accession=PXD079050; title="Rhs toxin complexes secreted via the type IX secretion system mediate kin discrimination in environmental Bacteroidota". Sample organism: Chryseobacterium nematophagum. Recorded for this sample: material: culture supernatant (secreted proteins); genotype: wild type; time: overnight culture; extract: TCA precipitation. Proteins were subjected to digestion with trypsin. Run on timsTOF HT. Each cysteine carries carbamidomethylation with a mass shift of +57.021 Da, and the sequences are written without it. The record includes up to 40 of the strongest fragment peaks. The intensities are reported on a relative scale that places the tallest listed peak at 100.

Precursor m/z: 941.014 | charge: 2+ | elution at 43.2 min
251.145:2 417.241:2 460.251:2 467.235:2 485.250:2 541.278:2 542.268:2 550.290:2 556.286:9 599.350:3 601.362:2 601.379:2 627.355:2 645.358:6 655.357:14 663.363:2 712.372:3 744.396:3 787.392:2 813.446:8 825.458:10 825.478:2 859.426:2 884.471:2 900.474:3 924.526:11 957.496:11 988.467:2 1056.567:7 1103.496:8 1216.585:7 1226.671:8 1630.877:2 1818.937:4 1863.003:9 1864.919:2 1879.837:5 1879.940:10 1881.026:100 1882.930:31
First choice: LHSFAVGLVGSPDLAAAQK
How sure: secure, 99%
Bonds covered: 12 of 18 | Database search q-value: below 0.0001 | Neutral mass: 1880.013 Da
Fragment assignments:
ion	m/z
y(4)+	417.24
y(6)+	601.36
y(8)+	813.45
y(9)+	900.47
y(10)+	957.50
y(11)+	1056.57
y(13)+	1226.67
y(14)++	663.36
y(17)+	1630.88
y(18)++	884.47
b(4)+	485.25
b(5)+	556.29
b(6)+	655.36
b(7)+	712.37
b(8)+	825.46
b(9)+	924.53
b(4)-H2O+	467.24
a(6)+	627.36
precursor+	1881.03
Another precursor seems to contribute: TLAYTIIDEDGINGGGAAK, charge 2, m/z 939.97; its peaks: y(6)+ 460.25, y(9)+ 744.40, y(10)+ 859.43, y(11)+ 988.47, y(12)+ 1103.50